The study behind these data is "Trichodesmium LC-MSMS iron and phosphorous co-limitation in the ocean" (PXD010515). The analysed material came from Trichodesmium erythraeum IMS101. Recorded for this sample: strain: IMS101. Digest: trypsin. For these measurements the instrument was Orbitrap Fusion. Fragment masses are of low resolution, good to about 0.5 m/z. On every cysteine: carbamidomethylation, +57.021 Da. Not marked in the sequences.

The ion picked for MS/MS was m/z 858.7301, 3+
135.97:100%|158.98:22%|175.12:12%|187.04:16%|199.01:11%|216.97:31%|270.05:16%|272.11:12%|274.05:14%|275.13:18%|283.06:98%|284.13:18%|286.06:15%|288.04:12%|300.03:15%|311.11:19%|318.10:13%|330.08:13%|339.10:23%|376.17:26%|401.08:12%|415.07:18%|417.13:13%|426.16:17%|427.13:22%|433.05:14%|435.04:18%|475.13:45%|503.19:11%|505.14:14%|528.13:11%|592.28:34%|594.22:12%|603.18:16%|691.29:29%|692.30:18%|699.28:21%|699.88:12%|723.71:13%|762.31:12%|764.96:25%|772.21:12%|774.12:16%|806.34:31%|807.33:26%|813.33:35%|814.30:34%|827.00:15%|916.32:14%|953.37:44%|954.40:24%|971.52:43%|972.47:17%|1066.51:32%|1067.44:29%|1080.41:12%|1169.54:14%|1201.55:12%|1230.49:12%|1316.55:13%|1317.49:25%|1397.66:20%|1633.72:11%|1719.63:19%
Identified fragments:
275.13: y2
376.17: y3
505.14: y4
592.28: y5
691.29: y6
806.34: y7
953.37: y8
1066.51: y9
1316.55: y11
723.71: y12^2
916.32: y16^2
311.11: b2
426.16: b3
283.06: a2
135.97: imm Y
954.40: y8+i
Possible sequences:
1. YFDTSELSGEESYLFDVSETKK	almost certain, 99%
Modified residues: none
Chemical formula: C115H168N24O43
Theoretical neutral mass: 2573.1697 Da
Error: -0.5 ppm
Backbone bonds with an ion: 13 of 21
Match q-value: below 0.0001
Protein's organism: Trichodesmium erythraeum
Neutral mass: 2573.168 Da